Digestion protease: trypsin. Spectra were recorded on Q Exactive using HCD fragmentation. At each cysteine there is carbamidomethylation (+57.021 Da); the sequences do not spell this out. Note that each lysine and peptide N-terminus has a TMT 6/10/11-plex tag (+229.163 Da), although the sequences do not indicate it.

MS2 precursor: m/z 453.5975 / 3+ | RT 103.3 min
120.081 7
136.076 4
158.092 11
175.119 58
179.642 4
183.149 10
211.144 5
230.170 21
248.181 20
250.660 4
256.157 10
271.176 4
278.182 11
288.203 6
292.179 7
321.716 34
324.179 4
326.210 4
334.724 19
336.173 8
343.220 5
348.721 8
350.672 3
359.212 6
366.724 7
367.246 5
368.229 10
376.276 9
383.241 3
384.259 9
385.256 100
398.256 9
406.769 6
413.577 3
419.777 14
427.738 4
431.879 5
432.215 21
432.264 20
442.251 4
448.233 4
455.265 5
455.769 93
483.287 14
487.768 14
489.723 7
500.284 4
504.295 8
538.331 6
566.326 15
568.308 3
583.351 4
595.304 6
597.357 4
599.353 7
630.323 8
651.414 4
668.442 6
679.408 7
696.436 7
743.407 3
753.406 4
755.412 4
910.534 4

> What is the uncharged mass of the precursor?
The neutral mass is 1357.771 Da, from (m/z − 1.00728) × 3.

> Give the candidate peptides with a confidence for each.
RGGM[Oxidation]IVDPLR
Certainty: confident, 99%

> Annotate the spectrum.
y1-NH3 158.092
y1 175.119
intact tag 230.170
b3(2+) 250.660
y2-NH3 271.176
y2 288.203
b4(2+) 324.179
y3-H2O 367.246
y3-NH3 368.229
y3 385.256
precursor-CH4SO(3+) 432.264
b3-NH3 483.287
b7(2+) 487.768
y4 500.284
b4-CH4SO 583.351
y5 599.353
b4-NH3 630.323
b5-CH4SO 696.436
b5-NH3 743.407
b7-CH4SO 910.534

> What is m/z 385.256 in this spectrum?
Peak m/z 385.256 -> y3: the last 3 residues (PLR), charge 1+.

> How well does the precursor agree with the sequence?
A theoretical m/z of 453.5974 puts the error at +0.3 ppm.